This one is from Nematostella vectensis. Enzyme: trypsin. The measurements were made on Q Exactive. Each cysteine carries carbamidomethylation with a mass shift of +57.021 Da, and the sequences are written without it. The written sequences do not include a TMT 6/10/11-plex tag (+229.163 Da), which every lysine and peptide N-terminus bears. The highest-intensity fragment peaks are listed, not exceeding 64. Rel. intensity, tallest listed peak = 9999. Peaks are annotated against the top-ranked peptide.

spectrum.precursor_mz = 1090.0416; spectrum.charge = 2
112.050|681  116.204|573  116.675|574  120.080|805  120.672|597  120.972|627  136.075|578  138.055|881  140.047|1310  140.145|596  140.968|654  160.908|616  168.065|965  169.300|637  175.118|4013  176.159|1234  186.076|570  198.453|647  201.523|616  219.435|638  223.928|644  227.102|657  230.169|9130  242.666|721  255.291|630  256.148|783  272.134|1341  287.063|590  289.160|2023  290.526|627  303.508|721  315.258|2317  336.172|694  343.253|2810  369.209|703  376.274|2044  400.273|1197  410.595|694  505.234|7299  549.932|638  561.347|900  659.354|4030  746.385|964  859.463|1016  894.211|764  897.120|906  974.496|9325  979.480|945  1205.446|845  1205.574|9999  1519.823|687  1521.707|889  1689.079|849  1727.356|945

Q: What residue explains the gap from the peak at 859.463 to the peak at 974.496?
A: Gap of 115.033 observed, consistent with residue mass 115.027 for aspartate (D).

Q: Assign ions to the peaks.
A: {"175.118": "y1 +R", "289.160": "y2 +N", "505.234": "y4 +SE", "979.480": "y8", "1205.574": "y10 +PE", "343.253": "b1 +I", "400.273": "b2 +G", "659.354": "b5 +GSD", "746.385": "b6 +S", "859.463": "b7 +I", "974.496": "b8 +D", "272.134": "y2-NH3", "315.258": "a1", "227.102": "int(PE)", "120.080": "F immonium", "230.169": "whole tag"}

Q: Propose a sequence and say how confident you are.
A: IGGSDSIDPELFVDSENR - very high

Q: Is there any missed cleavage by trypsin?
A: Missed cleavages: none.

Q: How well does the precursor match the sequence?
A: With a calculated m/z of 1090.0394, the error comes to +2.0 ppm.